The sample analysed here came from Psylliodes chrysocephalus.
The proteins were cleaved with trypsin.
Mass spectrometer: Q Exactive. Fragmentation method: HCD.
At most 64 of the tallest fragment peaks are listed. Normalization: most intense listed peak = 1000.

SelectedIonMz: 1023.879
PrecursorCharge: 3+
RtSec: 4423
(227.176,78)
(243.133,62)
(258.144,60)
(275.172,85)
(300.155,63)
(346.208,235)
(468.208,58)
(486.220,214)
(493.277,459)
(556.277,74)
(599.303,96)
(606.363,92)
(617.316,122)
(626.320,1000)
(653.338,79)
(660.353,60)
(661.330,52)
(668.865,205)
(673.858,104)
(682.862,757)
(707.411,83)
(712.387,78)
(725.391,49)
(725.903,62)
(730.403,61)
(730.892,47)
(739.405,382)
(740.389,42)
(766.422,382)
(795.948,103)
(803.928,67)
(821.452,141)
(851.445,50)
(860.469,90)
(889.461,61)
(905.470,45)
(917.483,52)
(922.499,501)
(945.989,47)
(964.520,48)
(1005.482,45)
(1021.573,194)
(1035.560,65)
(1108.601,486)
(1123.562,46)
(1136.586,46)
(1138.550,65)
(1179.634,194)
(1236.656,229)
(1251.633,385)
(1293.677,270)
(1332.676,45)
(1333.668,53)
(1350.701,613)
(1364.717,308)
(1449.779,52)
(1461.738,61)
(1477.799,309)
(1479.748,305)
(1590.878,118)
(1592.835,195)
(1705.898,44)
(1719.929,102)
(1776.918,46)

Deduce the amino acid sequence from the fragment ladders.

The precursor has m/z 1023.879 and charge 3+, which gives a neutral mass of 3068.615 Da.

The y ladder begins at 19.018 (water plus a proton) and is read from the C-terminus:
y2 275.172: +256.154 = a gap that could be K + Q
y3 346.208: +71.036 = A
y4 493.277: +147.069 = F
y5 606.363: +113.086 = L/I
y6 707.411: +101.048 = T
y7 821.452: +114.041 = N
y8 922.499: +101.047 = T
y9 1021.573: +99.074 = V
y10 1108.601: +87.028 = S
y11 1179.634: +71.033 = A
y12 1236.656: +57.022 = G
y13 1293.677: +57.021 = G
y14 1350.701: +57.024 = G
y15 1479.748: +129.047 = E
y16 1592.835: +113.087 = L/I
What is left from the last y ion to MH+: 1476.79 = an open gap

b-ion ladder, read starting at the N-terminus, from a single proton (1.007):
b? 556.277: +555.270 = an open gap
b? 653.338: +97.061 = P
b? 766.422: +113.084 = L/I
b? 964.520: +198.098 = a gap that could be P + T
b? 1035.560: +71.040 = A
b? 1251.633: +216.073 = a gap that could be D + T, or E + S
b? 1364.717: +113.084 = L/I
b? 1477.799: +113.082 = L/I
b? 1590.878: +113.079 = L/I
b? 1719.929: +129.051 = E

These steps get as far as [555.270 Da]PL[198.098 Da]A[216.073 Da]LLLEGGGASVTNTLFA[256.154 Da], leaving the gaps open. L stands for leucine or isoleucine, which have the same mass.

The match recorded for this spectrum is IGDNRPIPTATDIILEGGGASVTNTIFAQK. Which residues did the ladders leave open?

IGDNR accounts for the 555.270 gap (calc. 555.277).
PT accounts for the 198.098 gap (calc. 198.100).
TD accounts for the 216.073 gap (calc. 216.075).
QK accounts for the 256.154 gap (calc. 256.154).
Peptide mass: 3068.614 Da (calculated).

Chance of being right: 99%
Fragment ions:
y2 +QK 275.172
y3 +A 346.208
y4 +F 493.277
y5 +I 606.363
y6 +T 707.411
y7 +N 821.452
y8 +T 922.499
y9 +V 1021.573
y10 +S 1108.601
y11 +A 1179.634
y12 +G 1236.656
y13 +G 1293.677
y14 +G 1350.701
y15 +E 1479.748
y16 +L 1592.835
y17 +I 1705.898
b5 556.277
b6 +P 653.338
b7 +I 766.422
b9 +PT 964.520
b10 +A 1035.560
b12 +TD 1251.633
b12^2+ 626.320
b13 +I 1364.717
b13^2+ 682.862
b14 +I 1477.799
b14^2+ 739.405
b15 +L 1590.878
b15^2+ 795.948
b16 +E 1719.929
b16^2+ 860.469
b18^2+ +GG 917.483
b19^2+ +G 945.989
y8-17 905.470
y14-18 1332.676
y14-17 1333.668
y15-18 1461.738
b12-18^2+ 617.316
b13-18^2+ 673.858
b14-18^2+ 730.403
b14-17^2+ 730.892
a3 258.144
int II 227.176
int LE 243.133
int LEG 300.155
int PTATD 486.220
int PTATDI 599.303